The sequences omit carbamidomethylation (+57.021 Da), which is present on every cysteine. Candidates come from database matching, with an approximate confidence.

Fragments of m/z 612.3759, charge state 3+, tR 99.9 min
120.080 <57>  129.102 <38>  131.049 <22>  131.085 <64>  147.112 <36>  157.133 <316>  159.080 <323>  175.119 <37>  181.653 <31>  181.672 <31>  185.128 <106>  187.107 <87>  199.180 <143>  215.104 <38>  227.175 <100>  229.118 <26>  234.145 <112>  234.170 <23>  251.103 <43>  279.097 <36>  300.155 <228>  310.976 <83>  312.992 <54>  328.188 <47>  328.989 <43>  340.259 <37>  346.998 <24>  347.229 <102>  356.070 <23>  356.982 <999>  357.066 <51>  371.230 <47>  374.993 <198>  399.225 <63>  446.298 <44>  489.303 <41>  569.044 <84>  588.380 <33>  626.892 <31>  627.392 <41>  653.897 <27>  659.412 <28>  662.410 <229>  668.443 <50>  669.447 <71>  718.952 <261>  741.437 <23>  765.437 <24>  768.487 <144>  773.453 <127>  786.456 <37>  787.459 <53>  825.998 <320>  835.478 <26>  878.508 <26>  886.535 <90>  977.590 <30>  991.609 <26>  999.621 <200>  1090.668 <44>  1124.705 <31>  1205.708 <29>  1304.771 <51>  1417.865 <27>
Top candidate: ALDVLAQAQRPLLVLSK, very strong, 99%
Modified residues: none | Chemical formula: C83H147N23O23 | Error: +1.0 ppm | Cleavages seen: 10 of 16 | Species: Mycobacterium tuberculosis | Residues whose order the peaks leave open: A1-L2, A8-L13
Matched peaks:
* 129.102 = y1-H2O
* 147.112 = y1
* 157.133 = a2
* 185.128 = b2
* 234.145 = y2
* 300.155 = b3
* 328.188 = internal LDV
* 347.229 = y3
* 371.230 = a4
* 399.225 = b4
* 446.298 = y4
* 626.892 = y11++
* 627.392 = y11++ isotope
* 653.897 = y12-NH3++
* 662.410 = y12++
* 718.952 = y13++
* 768.487 = y14++
* 825.998 = y15++
* 1124.705 = y10

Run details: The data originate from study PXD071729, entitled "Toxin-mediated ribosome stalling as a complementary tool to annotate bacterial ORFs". The sample originates from Mycobacterium tuberculosis H37Rv. Peptides were generated by digestion with trypsin. Tandem mass spectra were obtained on Orbitrap Eclipse.